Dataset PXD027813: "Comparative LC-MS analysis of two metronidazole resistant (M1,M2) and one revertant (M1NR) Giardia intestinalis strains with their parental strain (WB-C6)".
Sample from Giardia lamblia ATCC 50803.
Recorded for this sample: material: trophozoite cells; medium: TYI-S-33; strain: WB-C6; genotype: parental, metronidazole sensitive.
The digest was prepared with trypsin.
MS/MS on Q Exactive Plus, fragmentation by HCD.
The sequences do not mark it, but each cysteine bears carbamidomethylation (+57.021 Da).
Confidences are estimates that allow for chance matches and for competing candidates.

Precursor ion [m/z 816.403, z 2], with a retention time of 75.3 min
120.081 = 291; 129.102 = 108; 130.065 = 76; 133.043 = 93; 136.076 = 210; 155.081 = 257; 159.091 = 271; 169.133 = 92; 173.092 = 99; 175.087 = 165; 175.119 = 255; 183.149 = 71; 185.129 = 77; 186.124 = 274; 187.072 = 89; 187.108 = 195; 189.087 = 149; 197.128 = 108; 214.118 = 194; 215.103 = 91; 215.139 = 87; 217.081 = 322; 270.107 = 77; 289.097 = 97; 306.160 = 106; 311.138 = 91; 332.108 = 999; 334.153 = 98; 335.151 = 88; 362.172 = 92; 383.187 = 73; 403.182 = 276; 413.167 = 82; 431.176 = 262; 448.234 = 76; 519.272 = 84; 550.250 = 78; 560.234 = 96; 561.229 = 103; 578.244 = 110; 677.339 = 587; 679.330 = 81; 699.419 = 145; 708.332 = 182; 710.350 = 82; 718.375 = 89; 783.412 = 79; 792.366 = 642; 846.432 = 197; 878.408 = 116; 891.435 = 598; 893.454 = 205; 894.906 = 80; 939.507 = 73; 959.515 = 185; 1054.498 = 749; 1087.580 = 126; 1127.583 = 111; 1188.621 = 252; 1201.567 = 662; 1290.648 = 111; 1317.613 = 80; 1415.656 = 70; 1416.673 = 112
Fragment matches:
y(1) +R 175.119
y(6) 718.375
y(7) +Q 846.432
y(8) +I 959.515
y(9) +Q 1087.580
y(10) +T 1188.621
b(2) +GE 187.072
imm(W) 159.091
Possible sequences:
#1 GEAWTQIQDESVLR (90%)
Formula: C70H110N20O25
Explained intensity: 12%
Bond coverage: 7 of 13
Taxon: Giardia intestinalis
Observed mass: 1630.791 Da
Residues whose order the peaks leave open: G1-E2, A3-W4, D9-L13